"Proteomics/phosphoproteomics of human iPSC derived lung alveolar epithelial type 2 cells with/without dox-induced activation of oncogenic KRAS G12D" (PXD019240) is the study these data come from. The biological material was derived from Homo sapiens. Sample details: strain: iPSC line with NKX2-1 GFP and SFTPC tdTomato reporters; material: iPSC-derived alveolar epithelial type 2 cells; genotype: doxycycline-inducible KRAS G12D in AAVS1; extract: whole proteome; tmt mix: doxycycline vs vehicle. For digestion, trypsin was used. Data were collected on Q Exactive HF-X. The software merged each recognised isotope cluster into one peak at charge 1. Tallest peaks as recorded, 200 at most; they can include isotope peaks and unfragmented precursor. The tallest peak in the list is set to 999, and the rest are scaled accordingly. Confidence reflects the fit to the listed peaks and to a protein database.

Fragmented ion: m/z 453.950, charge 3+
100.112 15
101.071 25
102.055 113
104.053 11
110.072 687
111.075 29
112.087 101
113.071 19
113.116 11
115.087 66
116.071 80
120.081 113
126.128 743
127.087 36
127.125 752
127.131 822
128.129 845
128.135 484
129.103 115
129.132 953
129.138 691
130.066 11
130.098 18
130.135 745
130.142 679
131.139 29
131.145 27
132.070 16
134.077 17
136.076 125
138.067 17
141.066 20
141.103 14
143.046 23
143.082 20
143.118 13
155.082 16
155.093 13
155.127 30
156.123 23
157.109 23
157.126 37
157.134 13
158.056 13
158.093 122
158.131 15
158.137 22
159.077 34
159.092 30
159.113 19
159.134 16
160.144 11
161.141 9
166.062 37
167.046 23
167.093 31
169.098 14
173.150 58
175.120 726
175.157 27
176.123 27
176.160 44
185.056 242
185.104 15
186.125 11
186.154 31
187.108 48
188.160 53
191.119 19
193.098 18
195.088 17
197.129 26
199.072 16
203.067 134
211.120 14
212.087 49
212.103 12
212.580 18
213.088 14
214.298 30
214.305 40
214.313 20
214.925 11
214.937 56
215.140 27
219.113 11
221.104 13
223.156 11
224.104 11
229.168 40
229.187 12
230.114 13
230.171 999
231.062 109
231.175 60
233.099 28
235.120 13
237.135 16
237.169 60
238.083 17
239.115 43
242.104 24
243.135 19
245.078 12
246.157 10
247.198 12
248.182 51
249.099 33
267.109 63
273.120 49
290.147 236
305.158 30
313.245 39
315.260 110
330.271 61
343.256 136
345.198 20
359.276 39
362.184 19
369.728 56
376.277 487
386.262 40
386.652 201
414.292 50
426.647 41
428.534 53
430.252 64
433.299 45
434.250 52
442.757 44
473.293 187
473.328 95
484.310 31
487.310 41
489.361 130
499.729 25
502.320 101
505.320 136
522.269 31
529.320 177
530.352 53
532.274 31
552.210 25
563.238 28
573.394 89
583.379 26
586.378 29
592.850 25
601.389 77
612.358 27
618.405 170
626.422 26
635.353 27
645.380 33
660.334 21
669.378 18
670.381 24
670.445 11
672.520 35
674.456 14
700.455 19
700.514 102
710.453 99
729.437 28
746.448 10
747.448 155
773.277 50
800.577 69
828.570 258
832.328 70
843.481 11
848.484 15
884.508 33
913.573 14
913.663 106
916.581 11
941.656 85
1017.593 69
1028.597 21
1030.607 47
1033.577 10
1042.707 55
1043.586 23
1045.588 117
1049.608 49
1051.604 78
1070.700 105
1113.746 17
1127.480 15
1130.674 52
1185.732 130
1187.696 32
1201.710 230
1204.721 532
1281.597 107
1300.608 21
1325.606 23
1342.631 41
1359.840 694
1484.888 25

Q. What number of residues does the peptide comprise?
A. Number of residues: 7.

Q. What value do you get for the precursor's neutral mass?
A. It comes to 1358.828 Da, via (m/z − 1.00728) × 3.

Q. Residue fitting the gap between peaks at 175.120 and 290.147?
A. The observed gap, 115.027, agrees with the residue mass of aspartate (D), 115.027.

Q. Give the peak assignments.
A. y1 = 175.120; y2 = 290.147; y4 = 532.274; y5 = 660.334; y6 = 1017.593; b1 = 343.256; b2 = 700.514; b3 = 828.570; b4 = 941.656; b5 = 1070.700; b6 = 1185.732; y1-H2O = 157.109; y1-NH3 = 158.093; y2-NH3 = 273.120; a1 = 315.260; a2 = 672.520; a3 = 800.577; a4 = 913.663; a5 = 1042.707; p = 1359.840; imm. Q = 101.071; imm. E = 102.055; imm. R-NH3 = 112.087; tag ion = 230.171; reporter ion = 126.128; reporter ion = 127.125; reporter ion = 127.131; reporter ion = 128.129; reporter ion = 128.135; reporter ion = 129.132; reporter ion = 129.138; reporter ion = 130.135; reporter ion = 130.142; reporter ion = 131.139; reporter ion = 131.145; y1 13C = 176.123; tag ion 13C = 231.175

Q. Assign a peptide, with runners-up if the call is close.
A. [+229.1629]-LK[+229.1629]QLEDR
Conf.: 0.98